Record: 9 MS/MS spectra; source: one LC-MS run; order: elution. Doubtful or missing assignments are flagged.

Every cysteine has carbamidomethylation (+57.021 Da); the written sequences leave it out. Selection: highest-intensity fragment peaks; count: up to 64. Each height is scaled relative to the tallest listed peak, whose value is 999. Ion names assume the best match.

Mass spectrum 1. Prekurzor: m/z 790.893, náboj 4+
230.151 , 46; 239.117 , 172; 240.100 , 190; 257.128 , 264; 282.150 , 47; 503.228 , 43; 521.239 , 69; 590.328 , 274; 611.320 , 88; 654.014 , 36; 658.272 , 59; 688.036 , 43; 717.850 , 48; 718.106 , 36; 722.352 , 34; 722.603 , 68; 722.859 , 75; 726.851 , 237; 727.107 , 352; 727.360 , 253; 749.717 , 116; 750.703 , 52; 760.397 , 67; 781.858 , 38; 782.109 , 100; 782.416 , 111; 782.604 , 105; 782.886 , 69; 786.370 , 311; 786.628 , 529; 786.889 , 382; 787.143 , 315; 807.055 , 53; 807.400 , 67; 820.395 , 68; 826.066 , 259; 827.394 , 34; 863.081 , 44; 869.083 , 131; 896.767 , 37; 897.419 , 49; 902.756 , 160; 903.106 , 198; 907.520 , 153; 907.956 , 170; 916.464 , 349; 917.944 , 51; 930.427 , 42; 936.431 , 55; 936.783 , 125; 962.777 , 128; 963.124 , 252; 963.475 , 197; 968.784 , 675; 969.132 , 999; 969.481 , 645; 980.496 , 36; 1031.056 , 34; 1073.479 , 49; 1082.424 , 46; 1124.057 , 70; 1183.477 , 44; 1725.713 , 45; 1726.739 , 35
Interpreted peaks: [(782.42, "y6"), (590.33, "y10^2+"), (760.40, "y14^2+"), (916.46, "y17^2+ +PSQ"), (611.32, "y17^3+"), (980.50, "y18^2+ +K"), (654.01, "y18^3+"), (1124.06, "y21^2+ +GET"), (749.72, "y21^3+"), (807.06, "y23^3+ +GD"), (826.07, "y24^3+ +G"), (869.08, "y25^3+ +E"), (902.76, "y26^3+ +T"), (936.43, "y27^3+ +T"), (968.78, "y28^3+ +P"), (726.85, "y28^4+"), (257.13, "b2 +QQ"), (907.96, "y17-NH3^2+"), (239.12, "b2-H2O"), (240.10, "b2-NH3"), (1082.42, "b11-H2O"), (1183.48, "b12-H2O"), (786.37, "p-H2O^4+"), (786.63, "p-NH3^4+"), (230.15, "internal TK"), (727.11, "y28^4+ iso1"), (727.36, "y28^4+ iso2")]
Top hit: QQPTTEGGDGETKPSQGPADGSRPEPQRPR (very likely, 90%)

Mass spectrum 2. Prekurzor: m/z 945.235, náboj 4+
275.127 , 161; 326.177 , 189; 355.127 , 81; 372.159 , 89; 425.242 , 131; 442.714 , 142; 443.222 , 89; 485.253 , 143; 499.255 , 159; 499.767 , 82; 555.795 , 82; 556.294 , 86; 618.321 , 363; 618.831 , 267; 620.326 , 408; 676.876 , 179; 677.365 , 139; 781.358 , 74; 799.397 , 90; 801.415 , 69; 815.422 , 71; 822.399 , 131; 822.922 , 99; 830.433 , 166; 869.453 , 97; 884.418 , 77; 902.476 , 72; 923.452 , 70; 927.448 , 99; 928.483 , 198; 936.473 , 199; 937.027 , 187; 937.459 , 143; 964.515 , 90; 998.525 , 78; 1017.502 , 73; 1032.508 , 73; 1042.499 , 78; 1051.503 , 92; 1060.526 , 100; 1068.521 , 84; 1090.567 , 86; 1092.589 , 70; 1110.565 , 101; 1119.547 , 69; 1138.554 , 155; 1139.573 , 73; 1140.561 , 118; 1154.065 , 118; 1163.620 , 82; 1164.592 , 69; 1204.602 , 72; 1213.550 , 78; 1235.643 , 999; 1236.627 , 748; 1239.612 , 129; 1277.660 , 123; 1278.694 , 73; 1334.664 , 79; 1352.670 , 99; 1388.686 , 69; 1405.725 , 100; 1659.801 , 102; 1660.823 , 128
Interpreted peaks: [(799.40, "y7"), (1138.55, "y10 +PEL"), (1235.64, "y11 +P"), (618.32, "y11^2+"), (1334.66, "y12 +V"), (830.43, "y15^2+ +PVE"), (1017.50, "y19^2+"), (275.13, "b2 +HH"), (485.25, "b4 +PL"), (884.42, "b7 +HDF"), (442.71, "b7^2+"), (499.26, "b8^2+ +I"), (1110.57, "b9 +L"), (555.80, "b9^2+"), (1239.61, "b10 +E"), (620.33, "b10^2+"), (1204.60, "y22-H2O^2+"), (1092.59, "b9-H2O"), (936.47, "b16-NH3^2+"), (1051.50, "b18-NH3^2+"), (425.24, "internal PVEV"), (556.29, "b9^2+ iso1")]
Top hit: HHPLHDFILELYQTGSTEPVEVPPELCHGIQGK (very likely, 90%)

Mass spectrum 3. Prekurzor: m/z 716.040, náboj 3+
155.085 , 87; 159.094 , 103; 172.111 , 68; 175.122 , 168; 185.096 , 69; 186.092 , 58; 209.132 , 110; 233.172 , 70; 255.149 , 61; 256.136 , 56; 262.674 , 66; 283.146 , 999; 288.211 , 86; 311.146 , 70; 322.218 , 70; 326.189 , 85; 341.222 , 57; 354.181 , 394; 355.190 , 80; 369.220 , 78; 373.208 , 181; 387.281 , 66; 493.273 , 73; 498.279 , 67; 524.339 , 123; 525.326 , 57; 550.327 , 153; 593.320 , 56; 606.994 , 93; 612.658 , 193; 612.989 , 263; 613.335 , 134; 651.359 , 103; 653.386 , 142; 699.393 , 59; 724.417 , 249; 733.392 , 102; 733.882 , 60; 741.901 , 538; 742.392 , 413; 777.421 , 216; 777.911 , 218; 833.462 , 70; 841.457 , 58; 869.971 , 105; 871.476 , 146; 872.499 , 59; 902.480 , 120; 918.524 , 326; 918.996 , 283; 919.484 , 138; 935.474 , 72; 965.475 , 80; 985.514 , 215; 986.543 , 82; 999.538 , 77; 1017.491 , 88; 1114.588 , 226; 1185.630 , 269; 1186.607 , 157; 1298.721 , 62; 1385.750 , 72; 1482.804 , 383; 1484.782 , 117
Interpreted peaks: [(175.12, "y1 +R"), (288.21, "y2 +L"), (387.28, "y3 +V"), (524.34, "y4 +H"), (262.67, "y4^2+"), (653.39, "y5 +E"), (724.42, "y6 +A"), (493.27, "y8^2+ +NF"), (1114.59, "y9 +E"), (1185.63, "y10 +A"), (593.32, "y10^2+"), (1298.72, "y11 +L"), (1385.75, "y12 +S"), (1482.80, "y13 +P"), (741.90, "y13^2+"), (777.42, "y14^2+ +A"), (841.46, "y15^2+ +Q"), (869.97, "y16^2+ +G"), (612.66, "y17^3+ +P"), (311.15, "b2 +FY"), (733.39, "y13-NH3^2+"), (283.15, "a2"), (354.18, "internal PGQA"), (369.22, "internal APSL"), (612.99, "y17^3+ iso1")]
Top hit: FYPGQAPSLAENFAEHVLR (very likely, 90%)

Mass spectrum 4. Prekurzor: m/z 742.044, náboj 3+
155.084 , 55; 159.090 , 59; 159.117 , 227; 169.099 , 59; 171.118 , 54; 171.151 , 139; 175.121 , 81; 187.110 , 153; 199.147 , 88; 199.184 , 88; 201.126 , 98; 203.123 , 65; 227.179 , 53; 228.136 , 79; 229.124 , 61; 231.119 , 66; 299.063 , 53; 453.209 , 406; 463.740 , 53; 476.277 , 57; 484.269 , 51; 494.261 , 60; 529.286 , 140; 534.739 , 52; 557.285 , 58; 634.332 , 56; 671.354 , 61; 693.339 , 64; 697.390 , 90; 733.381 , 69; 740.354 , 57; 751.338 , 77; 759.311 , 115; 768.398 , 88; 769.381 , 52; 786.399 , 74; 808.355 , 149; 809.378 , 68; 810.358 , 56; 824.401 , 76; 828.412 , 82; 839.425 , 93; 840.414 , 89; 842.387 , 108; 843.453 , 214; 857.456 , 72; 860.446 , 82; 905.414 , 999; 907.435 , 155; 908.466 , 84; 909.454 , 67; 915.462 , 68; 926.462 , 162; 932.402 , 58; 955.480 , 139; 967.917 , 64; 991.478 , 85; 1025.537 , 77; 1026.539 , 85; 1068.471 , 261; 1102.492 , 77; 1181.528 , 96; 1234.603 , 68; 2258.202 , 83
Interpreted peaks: [(476.28, "y4"), (751.34, "y6 +CD"), (808.36, "y7 +G"), (905.41, "y8 +P"), (453.21, "y8^2+"), (1068.47, "y9 +Y"), (534.74, "y9^2+"), (1181.53, "y10 +L"), (187.11, "b2 +SV"), (786.40, "b8"), (857.46, "b9 +A"), (169.10, "b2-H2O"), (768.40, "b8-H2O"), (769.38, "b8-NH3"), (839.43, "b9-H2O"), (840.41, "b9-NH3"), (926.46, "b10-H2O"), (1025.54, "b11-H2O"), (159.12, "a2"), (155.08, "internal PG"), (201.13, "internal SL"), (1026.54, "b11-H2O iso1")]
Top hit: SVNSLDGLASVLYPGCDTLDK (very likely, 90%)

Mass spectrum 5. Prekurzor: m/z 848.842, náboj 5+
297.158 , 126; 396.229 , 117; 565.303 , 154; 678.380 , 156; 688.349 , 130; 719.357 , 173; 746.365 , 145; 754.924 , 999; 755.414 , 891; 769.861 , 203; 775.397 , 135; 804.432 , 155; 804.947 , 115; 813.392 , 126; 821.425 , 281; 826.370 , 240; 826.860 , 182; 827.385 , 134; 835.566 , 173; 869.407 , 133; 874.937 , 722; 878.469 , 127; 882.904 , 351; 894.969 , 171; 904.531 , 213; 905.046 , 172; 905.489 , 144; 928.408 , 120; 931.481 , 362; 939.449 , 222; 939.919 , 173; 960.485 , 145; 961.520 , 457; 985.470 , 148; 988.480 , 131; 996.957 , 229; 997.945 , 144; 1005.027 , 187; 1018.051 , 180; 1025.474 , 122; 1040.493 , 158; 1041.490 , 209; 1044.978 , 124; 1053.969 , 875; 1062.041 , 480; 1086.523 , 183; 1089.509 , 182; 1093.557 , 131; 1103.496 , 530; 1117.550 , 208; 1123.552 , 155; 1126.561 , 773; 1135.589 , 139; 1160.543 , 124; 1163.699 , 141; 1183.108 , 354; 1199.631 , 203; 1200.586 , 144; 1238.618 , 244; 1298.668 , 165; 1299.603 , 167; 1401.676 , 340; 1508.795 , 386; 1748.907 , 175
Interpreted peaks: [(813.39, "y6"), (985.47, "y8 +AT"), (1086.52, "y9 +T"), (1298.67, "y11 +VL"), (1508.80, "y13 +PI"), (804.43, "y14^2+ +V"), (961.52, "y17^2+ +NLS"), (1018.05, "y18^2+ +I"), (882.90, "b13^2+"), (939.45, "b14^2+ +L"), (996.96, "b15^2+ +D"), (1025.47, "b16^2+ +G"), (1053.97, "b17^2+ +G"), (1103.50, "b18^2+ +V"), (1044.98, "b17-H2O^2+")]
Top hit: EREYLQCLHFDCLLDGGVINLSVPIVLTATHEDKER (very likely, 90%)

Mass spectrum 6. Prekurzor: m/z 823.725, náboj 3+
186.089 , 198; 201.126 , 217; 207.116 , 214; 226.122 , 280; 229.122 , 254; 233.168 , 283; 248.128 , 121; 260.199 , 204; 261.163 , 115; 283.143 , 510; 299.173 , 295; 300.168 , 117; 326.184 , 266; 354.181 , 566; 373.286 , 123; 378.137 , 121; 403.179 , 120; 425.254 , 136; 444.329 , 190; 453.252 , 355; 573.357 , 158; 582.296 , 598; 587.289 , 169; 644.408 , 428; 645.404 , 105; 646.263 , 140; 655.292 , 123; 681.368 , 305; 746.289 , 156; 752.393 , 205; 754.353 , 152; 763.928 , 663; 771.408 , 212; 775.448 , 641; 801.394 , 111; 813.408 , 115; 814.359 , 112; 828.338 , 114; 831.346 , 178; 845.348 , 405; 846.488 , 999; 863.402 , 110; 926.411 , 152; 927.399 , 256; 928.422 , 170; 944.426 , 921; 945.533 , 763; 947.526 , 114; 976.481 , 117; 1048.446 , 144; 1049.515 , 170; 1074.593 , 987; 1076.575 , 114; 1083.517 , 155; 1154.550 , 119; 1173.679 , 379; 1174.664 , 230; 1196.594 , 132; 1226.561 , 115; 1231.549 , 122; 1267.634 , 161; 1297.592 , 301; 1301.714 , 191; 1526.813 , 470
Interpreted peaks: [(1049.52, "y9"), (1196.59, "y10 +F"), (1048.45, "y17^2+"), (261.16, "b2 +FL"), (233.17, "a2")]
Top hit: FLLDCGWDEHFSMDIIDSLR (toss-up, 60%)

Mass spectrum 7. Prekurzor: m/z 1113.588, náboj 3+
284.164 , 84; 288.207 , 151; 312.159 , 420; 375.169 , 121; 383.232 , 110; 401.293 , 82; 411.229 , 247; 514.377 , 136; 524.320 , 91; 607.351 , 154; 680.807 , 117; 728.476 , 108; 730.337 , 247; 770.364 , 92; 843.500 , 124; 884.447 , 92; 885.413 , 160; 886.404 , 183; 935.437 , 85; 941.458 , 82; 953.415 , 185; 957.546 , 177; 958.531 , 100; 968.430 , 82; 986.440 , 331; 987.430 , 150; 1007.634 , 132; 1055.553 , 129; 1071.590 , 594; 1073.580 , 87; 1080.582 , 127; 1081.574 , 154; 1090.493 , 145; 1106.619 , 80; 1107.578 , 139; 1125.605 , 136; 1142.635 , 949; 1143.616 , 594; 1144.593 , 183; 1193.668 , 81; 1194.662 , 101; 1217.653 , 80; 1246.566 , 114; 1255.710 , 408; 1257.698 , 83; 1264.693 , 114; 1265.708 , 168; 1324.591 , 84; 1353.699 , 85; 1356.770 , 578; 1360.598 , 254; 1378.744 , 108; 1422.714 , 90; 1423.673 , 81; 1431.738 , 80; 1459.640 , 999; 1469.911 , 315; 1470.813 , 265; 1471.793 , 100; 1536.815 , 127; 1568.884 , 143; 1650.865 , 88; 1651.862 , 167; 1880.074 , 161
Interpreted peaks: [(288.21, "y2 +IR"), (401.29, "y3 +I"), (514.38, "y4 +L"), (728.48, "y6 +VD"), (843.50, "y7 +D"), (957.55, "y8 +N"), (1071.59, "y9 +N"), (1142.64, "y10 +A"), (1255.71, "y11 +I"), (1356.77, "y12 +T"), (1568.88, "y14 +VI"), (1880.07, "y17 +PDV"), (770.36, "b7"), (986.44, "b9 +DT"), (1246.57, "b11 +PY"), (1360.60, "b12 +N"), (680.81, "b12^2+"), (1459.64, "b13 +V"), (730.34, "b13^2+"), (935.44, "b17^2+"), (1125.61, "y10-NH3"), (968.43, "b9-H2O"), (1107.58, "p-H2O^3+"), (312.16, "internal VPD"), (375.17, "internal PYN"), (411.23, "internal VPDV")]
Top hit: ATMESHLDTPYNVPDVVITIANNDVDLIIR (near certain, 99%)

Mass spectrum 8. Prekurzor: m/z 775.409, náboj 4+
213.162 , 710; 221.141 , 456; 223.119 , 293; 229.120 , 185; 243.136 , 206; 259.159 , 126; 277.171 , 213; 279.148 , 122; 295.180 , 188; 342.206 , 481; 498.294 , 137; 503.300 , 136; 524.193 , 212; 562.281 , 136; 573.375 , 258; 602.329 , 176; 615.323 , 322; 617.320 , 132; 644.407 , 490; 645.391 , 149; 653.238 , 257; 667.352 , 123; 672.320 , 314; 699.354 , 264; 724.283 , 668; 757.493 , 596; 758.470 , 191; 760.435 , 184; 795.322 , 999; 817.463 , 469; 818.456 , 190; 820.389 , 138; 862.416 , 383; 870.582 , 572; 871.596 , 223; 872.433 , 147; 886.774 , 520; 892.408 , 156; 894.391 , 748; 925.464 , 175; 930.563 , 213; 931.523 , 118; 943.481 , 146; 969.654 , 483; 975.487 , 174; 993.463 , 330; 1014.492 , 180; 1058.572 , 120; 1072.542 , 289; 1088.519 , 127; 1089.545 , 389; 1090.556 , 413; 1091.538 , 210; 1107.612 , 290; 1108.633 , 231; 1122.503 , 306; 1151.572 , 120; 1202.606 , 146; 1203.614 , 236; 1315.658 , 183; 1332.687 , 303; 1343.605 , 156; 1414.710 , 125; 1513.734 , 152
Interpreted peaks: [(562.28, "y4"), (699.35, "y5 +H"), (862.42, "y6 +Y"), (975.49, "y7 +L"), (1089.55, "y8 +N"), (1202.61, "y9 +L"), (886.77, "y21^3+"), (213.16, "b2 +LV"), (342.21, "b3 +E"), (1090.56, "y8 iso1")]
Top hit: LVEVPMELCHFVSLEILNLYHNCIR (very likely, 90%)
Likely also present: VLCELADLQDKEVGDGTTSVVIIAAELLK (4+, m/z 775.68): b5 615.32, y6 644.41, y7 757.49, b12 1414.71

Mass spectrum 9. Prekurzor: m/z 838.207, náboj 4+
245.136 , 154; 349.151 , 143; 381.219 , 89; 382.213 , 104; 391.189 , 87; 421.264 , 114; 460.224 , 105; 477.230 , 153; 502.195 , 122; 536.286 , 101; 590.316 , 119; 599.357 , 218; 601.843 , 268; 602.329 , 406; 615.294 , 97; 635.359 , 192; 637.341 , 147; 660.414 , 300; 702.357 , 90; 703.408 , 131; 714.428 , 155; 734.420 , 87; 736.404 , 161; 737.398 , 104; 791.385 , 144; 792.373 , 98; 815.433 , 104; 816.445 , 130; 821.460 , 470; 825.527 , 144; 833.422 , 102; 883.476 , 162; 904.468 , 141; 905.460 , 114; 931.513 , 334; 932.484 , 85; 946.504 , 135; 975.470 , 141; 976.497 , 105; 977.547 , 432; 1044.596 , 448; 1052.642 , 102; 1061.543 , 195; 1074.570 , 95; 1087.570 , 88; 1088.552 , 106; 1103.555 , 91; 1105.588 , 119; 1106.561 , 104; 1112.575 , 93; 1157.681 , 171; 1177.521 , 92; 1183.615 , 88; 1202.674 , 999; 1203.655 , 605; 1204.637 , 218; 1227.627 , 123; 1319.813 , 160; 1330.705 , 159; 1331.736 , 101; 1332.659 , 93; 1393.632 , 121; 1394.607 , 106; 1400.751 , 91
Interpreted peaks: [(421.26, "y3 +FVR"), (536.29, "y4 +D"), (635.36, "y5 +V"), (734.42, "y6 +V"), (821.46, "y7 +S"), (977.55, "y9 +GV"), (1105.59, "y10 +Q"), (1202.67, "y11 +P"), (601.84, "y11^2+"), (1330.71, "y12 +Q"), (245.14, "b2 +ML"), (460.22, "b4 +SQ"), (833.42, "b7 +PYL"), (946.50, "b8 +L"), (1061.54, "b9 +D"), (1087.57, "y10-H2O"), (1088.55, "y10-NH3"), (1227.63, "b11-H2O"), (349.15, "internal GQY"), (382.21, "internal PQGV")]
Top hit: MLSQPYLLDPSITLGQYVQPQGVSVVDFVR (very likely, 90%)

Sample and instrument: Organism: Homo sapiens. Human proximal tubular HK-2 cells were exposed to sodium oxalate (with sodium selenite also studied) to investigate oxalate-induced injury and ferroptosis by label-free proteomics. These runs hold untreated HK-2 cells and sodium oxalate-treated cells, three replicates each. Proteins were proteolysed with trypsin. The instrument was Q Exactive, and the fragmentation method was HCD.